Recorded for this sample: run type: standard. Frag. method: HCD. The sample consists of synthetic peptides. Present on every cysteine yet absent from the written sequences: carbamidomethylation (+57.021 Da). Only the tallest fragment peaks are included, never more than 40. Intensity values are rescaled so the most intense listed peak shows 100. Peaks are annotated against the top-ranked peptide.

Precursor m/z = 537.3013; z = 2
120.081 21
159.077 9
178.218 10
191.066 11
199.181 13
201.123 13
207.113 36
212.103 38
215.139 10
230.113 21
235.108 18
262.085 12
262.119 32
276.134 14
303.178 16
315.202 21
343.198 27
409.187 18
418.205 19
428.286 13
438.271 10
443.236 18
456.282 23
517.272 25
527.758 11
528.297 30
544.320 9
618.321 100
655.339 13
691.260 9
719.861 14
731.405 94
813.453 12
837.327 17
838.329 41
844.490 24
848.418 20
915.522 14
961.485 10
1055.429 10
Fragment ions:
b2+	159.077
internal TV	201.123
b3-H2O+	212.103
internal LT	215.139
b3+	230.113
y2+	303.178
a4+	315.202
b4+	343.198
y3+	418.205
a5+	428.286
b5-H2O+	438.271
b5+	456.282
y4+	517.272
p-H2O++	528.297
y5+	618.321
y6+	731.405
y7+	844.490
y8+	915.522
Shortlist: {"GTALLTVDQR": "99%"}
Mods: none
Chemical formula: C45H80N14O16
Calculated monoisotopic mass: 1072.5877 Da
Error: +0.3 ppm
Bonds covered: 7 of 9